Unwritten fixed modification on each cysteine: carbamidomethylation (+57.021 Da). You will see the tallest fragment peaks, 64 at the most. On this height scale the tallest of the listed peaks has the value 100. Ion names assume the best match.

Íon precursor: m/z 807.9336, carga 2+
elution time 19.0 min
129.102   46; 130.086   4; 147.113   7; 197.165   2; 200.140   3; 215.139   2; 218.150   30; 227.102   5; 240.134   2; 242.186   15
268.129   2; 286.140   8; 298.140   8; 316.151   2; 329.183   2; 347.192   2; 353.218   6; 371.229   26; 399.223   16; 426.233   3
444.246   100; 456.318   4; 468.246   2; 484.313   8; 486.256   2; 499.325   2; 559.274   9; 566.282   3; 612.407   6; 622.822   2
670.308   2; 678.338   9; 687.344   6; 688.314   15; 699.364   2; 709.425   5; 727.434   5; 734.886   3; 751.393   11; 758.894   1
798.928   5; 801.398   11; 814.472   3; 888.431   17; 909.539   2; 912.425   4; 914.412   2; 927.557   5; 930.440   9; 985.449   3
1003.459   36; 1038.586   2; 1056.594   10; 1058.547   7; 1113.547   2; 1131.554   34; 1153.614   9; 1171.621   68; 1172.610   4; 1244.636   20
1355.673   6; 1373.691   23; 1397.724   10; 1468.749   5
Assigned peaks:
147.113  y1 +K
218.150  y2 +A
347.192  y3 +E
444.246  y4 +P
559.274  y5 +D
688.314  y6 +E
801.398  y7 +L
888.431  y8 +S
1003.459  y9 +D
1131.554  y10 +K
566.282  y10++
1244.636  y11 +I
622.822  y11++
1373.691  y12 +E
687.344  y12++
751.393  y13++ +K
242.186  b2 +IK
371.229  b3 +E
484.313  b4 +I
612.407  b5 +K
727.434  b6 +D
814.472  b7 +S
927.557  b8 +L
1056.594  b9 +E
1171.621  b10 +D
1397.724  b12 +PE
699.364  b12++
1468.749  b13 +A
734.886  b13++
129.102  y1-H2O
130.086  y1-NH3
200.140  y2-H2O
329.183  y3-H2O
426.233  y4-H2O
670.308  y6-H2O
985.449  y9-H2O
1113.547  y10-H2O
1355.673  y12-H2O
678.338  y12-H2O++
353.218  b3-H2O
709.425  b6-H2O
399.223  b7-NH3++
909.539  b8-H2O
1038.586  b9-H2O
1153.614  b10-H2O
456.318  a4
798.928  p-H2O++
227.102  internal PE
298.140  internal PEA
316.151  internal DSL
486.256  internal EIKD
499.325  internal KEIK
Call: IKEIKDSLEDPEAK
Conf.: confident, 99%
Also possible: none found
Theoretical neutral mass: 1613.8512 Da | Precursor mass error: +0.9 ppm | Bond coverage: 13 of 13 | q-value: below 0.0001

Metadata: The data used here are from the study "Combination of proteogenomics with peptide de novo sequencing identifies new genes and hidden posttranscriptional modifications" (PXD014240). The sample originates from Sordaria macrospora. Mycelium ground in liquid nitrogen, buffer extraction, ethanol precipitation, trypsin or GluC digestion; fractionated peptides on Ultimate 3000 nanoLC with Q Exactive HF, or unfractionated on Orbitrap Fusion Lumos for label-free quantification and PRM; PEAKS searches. Conditions of this sample: strain: R19027 (wild type); genotype: wild type; genome: PRJNA391581; material: mycelium; time: 7 days; medium: BMM liquid medium; method: trypsin digestion, pH 8. Peptides were produced with trypsin as the protease.